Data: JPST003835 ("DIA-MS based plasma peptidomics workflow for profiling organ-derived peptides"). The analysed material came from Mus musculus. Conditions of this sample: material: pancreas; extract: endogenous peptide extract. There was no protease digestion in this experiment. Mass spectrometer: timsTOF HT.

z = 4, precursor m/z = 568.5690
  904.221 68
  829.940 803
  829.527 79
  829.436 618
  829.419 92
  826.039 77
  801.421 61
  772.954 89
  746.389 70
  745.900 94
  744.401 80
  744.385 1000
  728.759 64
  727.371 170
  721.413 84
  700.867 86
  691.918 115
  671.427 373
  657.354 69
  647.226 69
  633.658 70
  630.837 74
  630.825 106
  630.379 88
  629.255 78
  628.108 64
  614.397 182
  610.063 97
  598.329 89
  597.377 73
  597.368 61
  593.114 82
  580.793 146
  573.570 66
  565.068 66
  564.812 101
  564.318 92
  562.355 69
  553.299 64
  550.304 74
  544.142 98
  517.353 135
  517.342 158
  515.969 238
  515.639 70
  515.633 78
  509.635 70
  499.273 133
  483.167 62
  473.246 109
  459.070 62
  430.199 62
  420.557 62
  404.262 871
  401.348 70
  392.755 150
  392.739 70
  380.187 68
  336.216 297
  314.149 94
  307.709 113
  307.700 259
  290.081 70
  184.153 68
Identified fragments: 307.700 -> y5^2+; 314.149 -> b3-17; 336.216 -> y6^2+; 392.755 -> y7^2+; 404.262 -> y3; 420.557 -> b11^3+; 515.633 -> y13^3+; 517.342 -> y4; 553.299 -> b15^3+; 564.318 -> parent-17^4+; 580.793 -> b10^2+; 597.368 -> y5-17; 614.397 -> y5; 671.427 -> y6; 727.371 -> b7; 728.759 -> y19^3+; 744.385 -> b13^2+; 772.954 -> y13^2+; 829.436 -> b15^2+; 829.940 -> b15^2+ isotope
Rank 1: SSRPAIDYNRVLDLGPITKR - probable, 90%
Modified residues: none
Molecular formula: C99H167N31O30
Calculated mass: 2270.2495 Da
Matched intensity: 60%
Bonds covered: 9 of 19
Protein: Pancreatic secretory granule membrane major glycoprotein GP2 (Gp2, Q9D733)
Residues: 478-497
Precursor neutral mass: 2270.247 Da
Residues whose order the peaks leave open: S2-D7, Y8-R10, L12-D13, T18-R20